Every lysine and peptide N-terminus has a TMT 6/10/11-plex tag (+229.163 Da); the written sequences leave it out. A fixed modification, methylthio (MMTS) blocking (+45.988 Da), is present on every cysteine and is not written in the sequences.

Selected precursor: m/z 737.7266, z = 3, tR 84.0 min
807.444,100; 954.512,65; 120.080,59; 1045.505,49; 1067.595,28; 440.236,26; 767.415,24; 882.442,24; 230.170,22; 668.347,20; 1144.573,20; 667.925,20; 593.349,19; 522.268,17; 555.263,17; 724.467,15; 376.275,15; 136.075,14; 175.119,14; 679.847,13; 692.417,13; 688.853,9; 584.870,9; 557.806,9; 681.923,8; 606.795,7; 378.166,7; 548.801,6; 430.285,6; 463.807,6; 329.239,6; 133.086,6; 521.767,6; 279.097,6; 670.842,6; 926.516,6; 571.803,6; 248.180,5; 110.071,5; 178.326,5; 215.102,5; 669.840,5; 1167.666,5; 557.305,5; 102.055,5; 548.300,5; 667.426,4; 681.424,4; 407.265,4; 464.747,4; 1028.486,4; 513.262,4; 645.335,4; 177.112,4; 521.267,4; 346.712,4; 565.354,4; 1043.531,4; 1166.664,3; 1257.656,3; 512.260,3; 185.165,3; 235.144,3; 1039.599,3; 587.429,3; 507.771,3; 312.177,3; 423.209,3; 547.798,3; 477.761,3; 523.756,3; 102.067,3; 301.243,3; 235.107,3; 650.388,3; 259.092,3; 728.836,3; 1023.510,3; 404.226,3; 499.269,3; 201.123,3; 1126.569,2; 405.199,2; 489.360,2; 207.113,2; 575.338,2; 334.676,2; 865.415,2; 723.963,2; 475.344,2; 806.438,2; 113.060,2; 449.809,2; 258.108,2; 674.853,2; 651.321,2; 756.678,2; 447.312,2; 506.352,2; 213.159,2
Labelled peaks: 175.119 [y1 +R] | 312.177 [y2 +H] | 440.236 [y3 +Q] | 555.263 [y4 +D] | 668.347 [y5 +L] | 334.676 [y5^2] | 767.415 [y6 +V] | 882.442 [y7 +D] | 1045.505 [y8 +Y] | 1144.573 [y9 +V] | 1257.656 [y10 +L] | 329.239 [b1 +V] | 430.285 [b2 +T] | 593.349 [b3 +Y] | 692.417 [b4 +V] | 807.444 [b5 +D] | 954.512 [b6 +F] | 1067.595 [b7 +L] | 1166.664 [b8 +V] | 423.209 [y3-NH3] | 651.321 [y5-NH3] | 865.415 [y7-NH3] | 1028.486 [y8-NH3] | 1126.569 [y9-H2O] | 575.338 [b3-H2O] | 301.243 [a1] | 565.354 [a3] | 926.516 [a6] | 1039.599 [a7] | 185.165 [int(LV-CO)] | 213.159 [int(LV)] | 215.102 [int(VD)] | 279.097 [int(YD)] | 378.166 [int(YVD)] | 110.071 [H immonium] | 120.080 [F immonium] | 136.075 [Y immonium] | 230.170 [whole tag] | 1167.666 [b8+i]
Shortlist:
  VTYVDFLVYDVLDQHR (99%)
PTMs: only the fixed ones; Calculated monoisotopic mass: 2210.1575 Da; Error: +0.2 ppm; Explained intensity: 67%; Backbone bonds with an ion: 15 of 15; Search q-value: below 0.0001; Protein: Glutathione S-transferase Mu 2 (Gstm2, P15626); Protein's organism: Mus musculus; Precursor neutral mass: 2210.158 Da

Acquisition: Derived from Mus musculus. Sample conditions: strain: C57BL/6J; material: quadriceps muscle; extract: TiO2 phosphopeptide enrichment (acetyl-lysine flow-through); sex: female; mixed groups: young, aged, aged + Corylin, pooled reference. Protease: trypsin. Instrument: Orbitrap Fusion Lumos.